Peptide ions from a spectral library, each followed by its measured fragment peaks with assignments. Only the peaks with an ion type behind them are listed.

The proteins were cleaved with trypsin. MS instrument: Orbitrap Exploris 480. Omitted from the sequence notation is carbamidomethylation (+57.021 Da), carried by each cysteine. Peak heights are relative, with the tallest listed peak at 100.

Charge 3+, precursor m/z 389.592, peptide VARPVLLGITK
<129.102, 37> = y1-H2O
<130.086, 27> = y1-NH3
<143.118, 100> = a2
<147.113, 51> = y1
<171.113, 19> = b2
<248.161, 22> = y2
<418.266, 26> = y4
<495.340, 28> = a5
<523.335, 44> = b5
<531.349, 14> = y5
<608.424, 20> = a6
<636.419, 38> = b6
<1067.692, 25> = y10
P(correct): 0.99